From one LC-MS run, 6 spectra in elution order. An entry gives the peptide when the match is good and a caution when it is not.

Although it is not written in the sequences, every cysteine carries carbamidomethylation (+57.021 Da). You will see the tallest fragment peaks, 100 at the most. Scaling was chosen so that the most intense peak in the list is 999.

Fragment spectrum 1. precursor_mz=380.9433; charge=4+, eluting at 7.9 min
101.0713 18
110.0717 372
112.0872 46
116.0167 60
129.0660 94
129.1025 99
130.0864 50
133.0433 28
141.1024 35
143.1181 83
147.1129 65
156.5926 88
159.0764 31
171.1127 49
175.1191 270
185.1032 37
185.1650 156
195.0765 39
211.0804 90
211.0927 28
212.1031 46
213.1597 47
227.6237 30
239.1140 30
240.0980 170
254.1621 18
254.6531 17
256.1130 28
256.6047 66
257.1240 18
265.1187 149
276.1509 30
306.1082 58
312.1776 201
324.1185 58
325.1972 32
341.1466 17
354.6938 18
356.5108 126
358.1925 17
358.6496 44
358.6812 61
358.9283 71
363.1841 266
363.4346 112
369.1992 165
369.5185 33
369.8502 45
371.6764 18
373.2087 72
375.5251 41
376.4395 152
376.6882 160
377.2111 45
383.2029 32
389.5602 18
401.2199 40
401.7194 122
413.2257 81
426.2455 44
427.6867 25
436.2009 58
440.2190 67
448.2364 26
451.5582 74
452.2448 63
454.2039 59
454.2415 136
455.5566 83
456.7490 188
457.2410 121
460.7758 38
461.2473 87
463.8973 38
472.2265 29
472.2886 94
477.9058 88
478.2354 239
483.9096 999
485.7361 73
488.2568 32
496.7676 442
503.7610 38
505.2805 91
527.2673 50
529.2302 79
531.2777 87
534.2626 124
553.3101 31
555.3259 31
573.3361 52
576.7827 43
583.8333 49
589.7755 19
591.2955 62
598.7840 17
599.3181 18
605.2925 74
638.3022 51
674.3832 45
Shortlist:
#1 APREPVRADCGHR	high
Molecular formula: C61H101N25O19S; Theoretical neutral mass: 1519.7426 Da; Protein's organism: Homo sapiens; Measured neutral mass: 1519.744 Da
Peak identities: {"y12+++": 483.91, "b9++": 496.77, "H immonium": 110.07, "y1": 175.12, "y12++++": 363.18, "y2": 312.18, "y3": 369.20, "prec-NH3++++": 376.69, "prec-H2O++++": 376.44, "y4++": 265.12, "b4": 454.24, "y9+++": 356.51, "y9++": 534.26, "y12++++ M+1": 363.43, "y2++": 156.59, "y4": 529.23, "y11+++": 451.56, "b11++": 605.29, "y8++": 485.74, "y4-NH3++": 256.60, "y7++": 436.20, "R-NH3 immonium": 112.09, "a4": 426.25, "b10++": 576.78, "y3++": 185.10, "a2": 141.10, "b9-NH3++": 488.26, "b3": 325.20, "int PRE": 383.20, "b5++": 276.15, "b4++": 227.62, "C(cam) immonium": 133.04, "y7-NH3++": 427.69, "y10-H2O++": 589.78, "int PR": 254.16, "y10++": 598.78}

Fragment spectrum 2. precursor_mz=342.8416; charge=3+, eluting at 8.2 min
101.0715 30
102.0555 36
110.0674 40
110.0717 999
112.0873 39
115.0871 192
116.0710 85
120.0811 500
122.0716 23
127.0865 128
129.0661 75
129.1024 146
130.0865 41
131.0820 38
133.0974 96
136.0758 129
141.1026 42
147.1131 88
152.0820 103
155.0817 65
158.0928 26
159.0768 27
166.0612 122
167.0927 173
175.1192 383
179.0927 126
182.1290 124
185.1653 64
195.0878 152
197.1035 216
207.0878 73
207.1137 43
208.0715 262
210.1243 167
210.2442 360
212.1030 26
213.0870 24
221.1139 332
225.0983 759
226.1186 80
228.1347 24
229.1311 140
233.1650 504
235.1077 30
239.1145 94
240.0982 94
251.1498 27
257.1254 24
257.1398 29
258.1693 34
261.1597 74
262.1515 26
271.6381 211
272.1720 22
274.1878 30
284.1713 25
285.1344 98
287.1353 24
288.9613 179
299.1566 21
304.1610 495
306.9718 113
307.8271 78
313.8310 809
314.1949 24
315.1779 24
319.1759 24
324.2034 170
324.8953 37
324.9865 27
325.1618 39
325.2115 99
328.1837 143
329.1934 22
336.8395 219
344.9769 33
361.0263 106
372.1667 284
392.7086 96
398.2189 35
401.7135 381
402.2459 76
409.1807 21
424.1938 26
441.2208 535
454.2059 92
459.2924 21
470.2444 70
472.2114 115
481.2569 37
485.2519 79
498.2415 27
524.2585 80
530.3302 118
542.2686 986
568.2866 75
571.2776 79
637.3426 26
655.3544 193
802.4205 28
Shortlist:
#1 SHFITHER	medium
#2 SHFLTHQ[Deamidated]R	very low
#3 SHFITHQ[Deamidated]R	very low
Measured neutral mass: 1025.503 Da
Peak identities (best match): {"H immonium": 110.07, "y4": 542.27, "y7+++": 313.83, "b2": 225.10, "y3": 441.22, "int FI-CO": 233.17, "F immonium": 120.08, "y2": 304.16, "y1": 175.12, "y6++": 401.71, "y3++": 221.11, "b3": 372.17, "prec-H2O+++": 336.84, "a2": 197.10, "y4++": 271.64, "y5": 655.35, "y5++": 328.18, "int HF": 285.13, "y6-H2O++": 392.71, "int TH": 239.11, "y4-H2O": 524.26, "b4": 485.25, "b5-H2O": 568.29, "int FI": 261.16, "b2-H2O": 207.09, "y7++": 470.24, "R-NH3 immonium": 112.09, "E immonium": 102.06, "int HFI": 398.22, "int HF-CO": 257.14, "y6": 802.42, "y1-NH3": 158.09, "y3-NH3": 424.19, "y5-H2O": 637.34, "y2-NH3": 287.14, "y5-H2O++": 319.18}

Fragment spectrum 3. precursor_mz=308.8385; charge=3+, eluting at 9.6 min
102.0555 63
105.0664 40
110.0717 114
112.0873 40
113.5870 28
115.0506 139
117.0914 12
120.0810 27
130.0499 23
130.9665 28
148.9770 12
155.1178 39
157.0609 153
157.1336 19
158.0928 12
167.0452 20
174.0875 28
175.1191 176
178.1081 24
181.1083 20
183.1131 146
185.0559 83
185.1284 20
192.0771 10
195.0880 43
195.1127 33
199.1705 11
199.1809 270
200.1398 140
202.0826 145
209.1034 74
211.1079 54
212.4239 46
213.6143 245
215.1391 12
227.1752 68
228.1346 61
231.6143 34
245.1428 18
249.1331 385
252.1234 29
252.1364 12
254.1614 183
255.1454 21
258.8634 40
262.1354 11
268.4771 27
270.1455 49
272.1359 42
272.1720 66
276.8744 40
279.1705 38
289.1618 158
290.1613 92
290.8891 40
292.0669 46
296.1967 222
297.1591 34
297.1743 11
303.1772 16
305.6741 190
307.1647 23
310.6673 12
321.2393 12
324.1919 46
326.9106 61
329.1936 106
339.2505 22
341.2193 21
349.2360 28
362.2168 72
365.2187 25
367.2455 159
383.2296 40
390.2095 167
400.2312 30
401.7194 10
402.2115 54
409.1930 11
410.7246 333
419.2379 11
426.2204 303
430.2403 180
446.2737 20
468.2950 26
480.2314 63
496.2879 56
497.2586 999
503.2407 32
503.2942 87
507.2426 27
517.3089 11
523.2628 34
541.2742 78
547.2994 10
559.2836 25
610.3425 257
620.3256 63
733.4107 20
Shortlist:
#1 SNLIAHNR	high
Molecular formula: C38H65N15O12; Theoretical neutral mass: 923.4937 Da; Protein's organism: Homo sapiens; Measured neutral mass: 923.494 Da
Peak identities: {"y4": 497.26, "y4++": 249.13, "y7-NH3++": 410.72, "y3": 426.22, "int LI-CO": 199.18, "y5": 610.34, "y3++": 213.61, "y5++": 305.67, "y1": 175.12, "y2": 289.16, "b2": 202.08, "int NL-CO": 200.14, "H immonium": 110.07, "b2-NH3": 185.06, "int AH": 209.10, "y6++": 362.22, "int LI": 227.18, "y4-NH3": 480.23, "int NL": 228.13, "y2-NH3": 272.14, "R-NH3 immonium": 112.09, "b3-H2O": 297.16, "a2": 174.09, "int NLI": 341.22, "int AH-CO": 181.11, "int IA": 185.13, "int IA-CO": 157.13, "y1-NH3": 158.09, "y7++": 419.24, "y3-NH3": 409.19}

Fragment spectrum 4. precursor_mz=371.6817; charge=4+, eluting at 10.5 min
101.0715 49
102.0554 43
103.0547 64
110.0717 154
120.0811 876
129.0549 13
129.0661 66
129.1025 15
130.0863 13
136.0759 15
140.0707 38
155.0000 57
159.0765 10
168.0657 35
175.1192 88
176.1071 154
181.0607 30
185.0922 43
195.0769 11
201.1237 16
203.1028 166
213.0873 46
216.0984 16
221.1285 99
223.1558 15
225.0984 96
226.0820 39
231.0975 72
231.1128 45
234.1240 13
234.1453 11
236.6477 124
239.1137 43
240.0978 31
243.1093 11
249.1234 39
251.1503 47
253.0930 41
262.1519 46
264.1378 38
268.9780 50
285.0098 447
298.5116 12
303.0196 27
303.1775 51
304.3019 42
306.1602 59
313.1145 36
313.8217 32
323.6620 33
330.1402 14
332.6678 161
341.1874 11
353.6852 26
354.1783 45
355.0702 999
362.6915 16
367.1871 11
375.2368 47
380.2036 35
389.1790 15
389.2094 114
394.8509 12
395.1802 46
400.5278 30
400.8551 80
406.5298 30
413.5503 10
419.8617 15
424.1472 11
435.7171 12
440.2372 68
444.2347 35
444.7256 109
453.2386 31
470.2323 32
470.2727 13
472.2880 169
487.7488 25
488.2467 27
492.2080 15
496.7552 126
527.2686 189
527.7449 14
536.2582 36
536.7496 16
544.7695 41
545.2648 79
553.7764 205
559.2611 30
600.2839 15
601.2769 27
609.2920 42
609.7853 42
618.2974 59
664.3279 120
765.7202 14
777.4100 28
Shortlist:
#1 FTENSQLHSHQR	medium
#2 FTQ[Deamidated]NSQLHSHQR	very low
More than one peptide fits the precursor and some of the fragments.
Measured neutral mass: 1482.698 Da
Peak identities (best match): {"F immonium": 120.08, "y9++": 553.78, "y4": 527.27, "int TE-CO": 203.10, "y5++": 332.67, "H immonium": 110.07, "y8++": 496.76, "y5": 664.33, "y6++": 389.21, "y7-NH3++": 444.73, "a2": 221.13, "int HS": 225.10, "y1": 175.12, "y9-NH3++": 545.26, "int TE": 231.10, "y3": 440.24, "y10++": 618.30, "y2": 303.18, "Q immonium": 101.07, "int LH": 251.15, "int TE-H2O": 213.09, "b2-H2O": 231.11, "E immonium": 102.06, "y10-H2O++": 609.29, "y10-NH3++": 609.79, "y9-H2O++": 544.77, "b2": 249.12, "y4++": 264.14, "y7-H2O++": 444.23, "y6-H2O++": 380.20, "y5-H2O++": 323.66, "y7++": 453.24, "y6": 777.41, "y8-NH3++": 488.25, "y8-H2O++": 487.75, "int SQ": 216.10, "int LH-CO": 223.16, "b4": 492.21, "int NSQ": 330.14}

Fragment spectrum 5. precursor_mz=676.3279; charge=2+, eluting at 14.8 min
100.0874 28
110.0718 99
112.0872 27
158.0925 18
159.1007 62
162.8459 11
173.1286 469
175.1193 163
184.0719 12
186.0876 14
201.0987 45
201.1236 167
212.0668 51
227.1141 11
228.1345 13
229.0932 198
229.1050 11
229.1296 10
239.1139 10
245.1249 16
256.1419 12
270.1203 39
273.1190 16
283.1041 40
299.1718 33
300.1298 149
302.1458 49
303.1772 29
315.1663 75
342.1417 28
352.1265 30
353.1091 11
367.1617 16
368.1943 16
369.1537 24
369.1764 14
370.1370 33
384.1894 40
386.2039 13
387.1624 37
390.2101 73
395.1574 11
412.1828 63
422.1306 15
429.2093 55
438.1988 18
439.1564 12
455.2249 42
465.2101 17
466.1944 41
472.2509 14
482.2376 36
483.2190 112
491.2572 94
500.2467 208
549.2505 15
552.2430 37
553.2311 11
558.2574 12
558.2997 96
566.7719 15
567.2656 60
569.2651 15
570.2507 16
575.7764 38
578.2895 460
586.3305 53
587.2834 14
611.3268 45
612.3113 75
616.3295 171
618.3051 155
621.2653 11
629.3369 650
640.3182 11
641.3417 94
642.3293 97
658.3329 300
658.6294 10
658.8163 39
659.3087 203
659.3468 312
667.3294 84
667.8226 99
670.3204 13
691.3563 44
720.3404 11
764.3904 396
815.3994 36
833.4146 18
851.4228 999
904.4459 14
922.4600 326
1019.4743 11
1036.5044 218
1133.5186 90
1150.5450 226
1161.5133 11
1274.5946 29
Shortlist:
#1 SINNASSVSTSQR isolated at M+1	fairly high
Molecular formula: C52H91N19O23; Theoretical neutral mass: 1349.6535 Da; Measured neutral mass: 1350.641 Da (M+1 peak)
Peak identities: {"y8": 851.42, "a2": 173.13, "y5": 578.29, "y7": 764.39, "y9": 922.46, "y6-H2O": 659.35, "y11": 1150.55, "y10": 1036.50, "b5": 500.25, "int NN": 229.09, "b2": 201.12, "y1": 175.12, "int NNA": 300.13, "b5-NH3": 483.22, "y4": 491.26, "y11-NH3": 1133.52, "b3": 315.17, "y3": 390.21, "b4-NH3": 412.18, "y11-NH3++": 567.27, "b4": 429.21, "int NN-CO": 201.10, "y11++": 575.78, "int NNAS": 387.16, "b5-H2O": 482.24, "y2": 303.18, "R-NH3 immonium": 112.09, "y1-NH3": 158.09, "y8-H2O": 833.41, "b6-NH3": 570.25, "int NAS": 273.12, "y11-H2O++": 566.77, "b6-H2O": 569.27, "b6": 587.28, "int NA": 186.09, "y9-H2O": 904.45, "a5": 472.25, "int IN": 228.13, "y10-NH3": 1019.47}

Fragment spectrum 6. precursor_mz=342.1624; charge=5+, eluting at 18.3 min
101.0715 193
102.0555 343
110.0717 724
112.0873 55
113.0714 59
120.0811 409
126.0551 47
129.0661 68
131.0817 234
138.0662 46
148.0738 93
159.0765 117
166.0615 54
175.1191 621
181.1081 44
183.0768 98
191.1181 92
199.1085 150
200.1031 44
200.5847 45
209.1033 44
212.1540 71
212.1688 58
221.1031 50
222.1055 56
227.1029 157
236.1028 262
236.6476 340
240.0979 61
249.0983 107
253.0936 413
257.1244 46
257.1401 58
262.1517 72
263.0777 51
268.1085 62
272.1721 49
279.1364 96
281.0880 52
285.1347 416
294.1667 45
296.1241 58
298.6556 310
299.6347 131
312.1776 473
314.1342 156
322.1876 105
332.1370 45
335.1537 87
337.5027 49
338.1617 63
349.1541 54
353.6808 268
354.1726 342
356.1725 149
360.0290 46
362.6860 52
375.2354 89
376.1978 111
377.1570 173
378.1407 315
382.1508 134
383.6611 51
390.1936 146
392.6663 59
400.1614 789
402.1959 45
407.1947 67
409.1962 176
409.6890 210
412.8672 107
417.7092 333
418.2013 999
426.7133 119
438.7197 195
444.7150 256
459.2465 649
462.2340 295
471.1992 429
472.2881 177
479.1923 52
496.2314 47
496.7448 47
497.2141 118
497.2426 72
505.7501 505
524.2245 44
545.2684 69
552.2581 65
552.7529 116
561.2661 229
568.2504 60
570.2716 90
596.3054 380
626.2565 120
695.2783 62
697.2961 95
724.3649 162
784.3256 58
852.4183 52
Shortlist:
#1 AFHDPESAQQHFHR	high
Molecular formula: C75H103N25O22; Theoretical neutral mass: 1705.7710 Da; Protein's organism: Homo sapiens; Measured neutral mass: 1705.776 Da
Peak identities: {"y6-NH3++": 418.20, "int FHD": 400.16, "H immonium": 110.07, "y3": 459.25, "y1": 175.12, "y8++": 505.75, "y2": 312.18, "b4": 471.20, "int FH": 285.13, "int HD": 253.09, "F immonium": 120.08, "y4": 596.31, "E immonium": 102.06, "y5-NH3++": 354.17, "y4++": 298.66, "y7++": 462.23, "b4++": 236.10, "int SA-CO": 131.08, "y9-H2O++": 561.27, "Q immonium": 101.07, "y5": 724.36, "int PE": 227.10, "int PES": 314.13, "int PE-CO": 199.11, "b3": 356.17, "y6++": 426.71, "int FHDP": 497.21, "int SA": 159.08, "y10+++": 412.87, "b6": 697.30, "a2": 191.12, "y9++": 570.27, "b3-H2O": 338.16, "b5": 568.25, "b7++": 392.67, "b7": 784.33, "int PES-H2O": 296.12, "int FH-CO": 257.14, "R-NH3 immonium": 112.09, "b6++": 349.15, "y5++": 362.69, "int HDPE": 479.19, "y6": 852.42, "b7-H2O++": 383.66, "y8+++": 337.50, "y8-H2O++": 496.74, "int QQ": 257.12, "y2-H2O": 294.17, "int AQ": 200.10}

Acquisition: The sample material stems from Homo sapiens. Conditions of this sample: strain: U2OS; material: cells; method: Q Exactive HF; fraction: F3. Proteins were digested with trypsin. The fragments were produced by HCD.